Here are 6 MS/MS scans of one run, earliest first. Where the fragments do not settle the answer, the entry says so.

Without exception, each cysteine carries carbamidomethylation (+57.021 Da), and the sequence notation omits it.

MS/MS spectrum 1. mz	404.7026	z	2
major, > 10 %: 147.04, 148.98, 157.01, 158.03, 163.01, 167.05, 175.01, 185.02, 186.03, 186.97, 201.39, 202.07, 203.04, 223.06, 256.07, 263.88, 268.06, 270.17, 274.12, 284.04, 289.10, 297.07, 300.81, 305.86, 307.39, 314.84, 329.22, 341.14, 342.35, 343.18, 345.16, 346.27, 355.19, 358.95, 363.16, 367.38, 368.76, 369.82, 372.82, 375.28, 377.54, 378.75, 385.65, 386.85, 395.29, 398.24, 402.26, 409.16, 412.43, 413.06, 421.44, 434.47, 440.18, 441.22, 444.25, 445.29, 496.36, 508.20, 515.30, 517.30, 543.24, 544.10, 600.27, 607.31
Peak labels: [(175.01, "y1"), (185.02, "b2-NH3"), (202.07, "b2"), (284.04, "b3-NH3"), (409.16, "y3"), (508.20, "y4"), (607.31, "y5")]
Match: SNVVSM[+15.9949]R, tentative, 55%

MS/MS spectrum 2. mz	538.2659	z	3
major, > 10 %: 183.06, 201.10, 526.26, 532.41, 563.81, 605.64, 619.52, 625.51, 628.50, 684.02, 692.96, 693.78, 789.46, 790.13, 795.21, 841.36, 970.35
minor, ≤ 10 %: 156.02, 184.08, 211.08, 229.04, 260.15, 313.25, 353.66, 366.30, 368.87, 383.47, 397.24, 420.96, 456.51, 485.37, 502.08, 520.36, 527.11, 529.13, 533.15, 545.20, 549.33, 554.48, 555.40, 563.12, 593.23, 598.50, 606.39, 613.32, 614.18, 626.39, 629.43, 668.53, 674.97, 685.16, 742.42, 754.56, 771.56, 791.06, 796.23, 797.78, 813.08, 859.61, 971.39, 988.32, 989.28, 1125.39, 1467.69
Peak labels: [(201.10, "a2"), (211.08, "b2-H2O"), (229.04, "b2"), (260.15, "y2"), (313.25, "y5^2"), (368.87, "y6-H2O^2"), (397.24, "y3"), (526.26, "y4"), (527.11, "y4+i"), (532.41, "prec-H2O^3"), (619.52, "y10-H2O^2"), (625.51, "y5"), (626.39, "y5+i"), (628.50, "y10^2"), (684.02, "y11-H2O^2"), (692.96, "y11^2"), (742.42, "y12^2"), (754.56, "y6"), (841.36, "b7-H2O"), (970.35, "b8-H2O"), (988.32, "b8")]
Match: EVESREEEVEHIK, firm, 99%
Stretches of unproven order: S4-E7, I12-K13

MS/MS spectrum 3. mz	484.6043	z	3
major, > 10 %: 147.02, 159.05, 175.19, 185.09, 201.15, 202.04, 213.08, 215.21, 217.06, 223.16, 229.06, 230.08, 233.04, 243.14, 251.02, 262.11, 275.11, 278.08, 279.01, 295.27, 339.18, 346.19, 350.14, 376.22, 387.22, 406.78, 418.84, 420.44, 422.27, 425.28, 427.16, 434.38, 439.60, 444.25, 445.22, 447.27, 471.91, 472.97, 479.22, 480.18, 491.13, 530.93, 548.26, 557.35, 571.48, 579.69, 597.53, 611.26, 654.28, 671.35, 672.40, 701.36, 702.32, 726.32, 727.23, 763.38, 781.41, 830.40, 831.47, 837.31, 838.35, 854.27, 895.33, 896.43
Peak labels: [(175.19, "y1"), (223.16, "a2"), (251.02, "b2"), (350.14, "b3"), (387.22, "y3"), (444.25, "y4"), (445.22, "y4+i"), (479.22, "b4"), (548.26, "b5-H2O"), (557.35, "y5"), (671.35, "y6"), (672.40, "y6+i"), (763.38, "b7-H2O"), (781.41, "b7"), (895.33, "b8")]
Match: HLVESSQNLGIVR, firm, 98%
Stretches of unproven order: H1-L2, S5-Q7, I11-V12

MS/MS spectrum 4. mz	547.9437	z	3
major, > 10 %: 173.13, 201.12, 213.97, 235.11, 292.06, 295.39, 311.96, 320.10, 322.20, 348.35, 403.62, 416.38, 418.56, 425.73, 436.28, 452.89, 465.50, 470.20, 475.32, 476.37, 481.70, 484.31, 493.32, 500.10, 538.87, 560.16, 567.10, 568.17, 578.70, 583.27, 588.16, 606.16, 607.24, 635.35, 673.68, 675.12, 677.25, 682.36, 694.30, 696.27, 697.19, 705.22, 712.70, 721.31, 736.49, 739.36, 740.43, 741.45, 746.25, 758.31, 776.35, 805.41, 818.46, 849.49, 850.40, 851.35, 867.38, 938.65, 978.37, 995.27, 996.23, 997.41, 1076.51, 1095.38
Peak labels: [(173.13, "a2"), (201.12, "b2"), (322.20, "y2"), (436.28, "y3"), (470.20, "y8^2"), (567.10, "y4"), (568.17, "y4+i"), (696.27, "y5"), (697.19, "y5+i"), (721.31, "y13^2"), (818.46, "b9"), (995.27, "y9")]
Match: LSPHIVGGGQEMNFR, good, 85%
Stretches of unproven order: L1-S2, P3-V6, F14-R15

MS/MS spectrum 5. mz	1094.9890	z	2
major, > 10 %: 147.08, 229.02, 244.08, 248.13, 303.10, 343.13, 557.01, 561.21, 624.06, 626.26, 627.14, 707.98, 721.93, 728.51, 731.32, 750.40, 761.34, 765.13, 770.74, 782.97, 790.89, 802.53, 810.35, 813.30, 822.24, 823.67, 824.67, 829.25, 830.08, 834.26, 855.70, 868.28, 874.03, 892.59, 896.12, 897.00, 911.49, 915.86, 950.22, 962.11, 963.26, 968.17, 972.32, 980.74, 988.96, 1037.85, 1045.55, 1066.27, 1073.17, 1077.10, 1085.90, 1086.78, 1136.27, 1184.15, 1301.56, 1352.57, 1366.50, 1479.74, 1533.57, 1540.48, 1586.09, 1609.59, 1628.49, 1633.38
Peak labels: none made
Match: unassigned

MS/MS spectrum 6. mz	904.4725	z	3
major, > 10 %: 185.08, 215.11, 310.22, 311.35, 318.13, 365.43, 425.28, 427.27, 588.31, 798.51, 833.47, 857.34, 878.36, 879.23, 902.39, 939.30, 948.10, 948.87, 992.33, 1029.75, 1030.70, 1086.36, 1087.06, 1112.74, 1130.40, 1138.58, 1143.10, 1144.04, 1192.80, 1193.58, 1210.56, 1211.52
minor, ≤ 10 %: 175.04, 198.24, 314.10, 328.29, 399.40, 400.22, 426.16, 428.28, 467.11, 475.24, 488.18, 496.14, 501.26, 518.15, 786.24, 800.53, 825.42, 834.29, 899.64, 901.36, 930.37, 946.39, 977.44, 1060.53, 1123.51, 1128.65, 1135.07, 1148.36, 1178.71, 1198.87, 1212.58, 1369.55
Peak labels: [(175.04, "y1"), (215.11, "b2"), (310.22, "b3-H2O"), (328.29, "b3"), (427.27, "b4"), (501.26, "y4-NH3 or b9^2"), (518.15, "y4"), (798.51, "y14^2"), (800.53, "b7-NH3"), (833.47, "y7"), (834.29, "y7+i"), (899.64, "y16^2"), (946.39, "y8"), (948.10, "y17^2"), (1029.75, "y18^2"), (1086.36, "y19^2"), (1143.10, "y20^2"), (1178.71, "y10-H2O"), (1192.80, "y21^2")]
Match: ITLVLNYPSDEVGNHLISLDDLDR, firm, 99%
Stretches of unproven order: I1-T2, S9-D10, E11-L16, S18-D20, D21-D23

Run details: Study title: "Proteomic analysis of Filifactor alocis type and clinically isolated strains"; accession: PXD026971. Organism(s): Filifactor alocis. Plate-grown cells (FAA, anaerobic, 3 days) suspended in PBS, digested with PreOmics iST kit; nano-LC C18 (EASY-Spray) 110 min gradient, Orbitrap Fusion DDA, HCD ion trap MS/MS; pooled reference sample for Progenesis label-free quantification. The sample: material: cells; medium: fastidious anaerobe agar; time: 3 days; extract: tryptic digest (PreOmics iST). Proteolysis: trypsin. The measurements used Orbitrap Fusion as the mass spectrometer and HCD for fragmentation. The fragment scans are low resolution (about ±0.5 m/z).